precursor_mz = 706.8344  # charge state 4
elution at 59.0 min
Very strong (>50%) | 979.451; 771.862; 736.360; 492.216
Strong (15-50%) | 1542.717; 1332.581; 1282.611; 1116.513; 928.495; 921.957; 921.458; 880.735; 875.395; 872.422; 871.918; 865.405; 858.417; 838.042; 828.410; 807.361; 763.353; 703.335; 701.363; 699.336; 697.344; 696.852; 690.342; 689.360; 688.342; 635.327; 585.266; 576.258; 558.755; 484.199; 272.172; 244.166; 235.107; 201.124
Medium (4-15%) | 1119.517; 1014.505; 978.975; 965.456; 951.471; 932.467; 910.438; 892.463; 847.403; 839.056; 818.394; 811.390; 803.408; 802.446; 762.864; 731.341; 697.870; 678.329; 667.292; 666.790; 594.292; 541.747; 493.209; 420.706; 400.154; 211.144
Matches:
  ALKC[Carbamidomethyl]EEHDVSLPLSEHNEPWFMR (prob. 99%)
Modified residues: carbamidomethylation on C4 | Formula: C124H186N34O38S2 | Theoretical neutral mass: 2823.3109 Da | Error: -0.8 ppm | Matched intensity: 59% | Bond coverage: 14 of 22 | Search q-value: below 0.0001 | Neutral mass: 2823.308 Da | Order not shown by the fragments: A1-L2, C4-E6, S14-E15, P19-R23
What each peak is: int SL 201.124, int LP 211.144, b8²⁺ 492.216, b9²⁺ 541.747, y8²⁺ 558.755, b10-H2O²⁺ 576.258, b10²⁺ 585.266, y10²⁺ 666.790, y10²⁺+i 667.292, b12²⁺ 690.342, b6 731.341, y5 736.360, y12-H2O²⁺ 762.864, y12-NH3²⁺ 763.353, y12²⁺ 771.862, y13²⁺ 828.410, y20³⁺ 838.042, y6-H2O 847.403, y6 865.405, y14²⁺ 871.918, y14²⁺+i 872.422, y21³⁺ 880.735, y15²⁺ 921.458, y15²⁺+i 921.957, y16²⁺ 978.975, y7 979.451, y8 1116.513, b11 1282.611, y10 1332.581, y12 1542.717

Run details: Species in the dataset: Homo sapiens and Mus musculus. Experimental condition: strain: hiPSC-derived induced neurons; material: induced neurons; time: 3 weeks; extract: postsynaptic density fraction. For digestion, trypsin was used. The peptide ions were fragmented by HCD; the mass spectrometer was Q Exactive.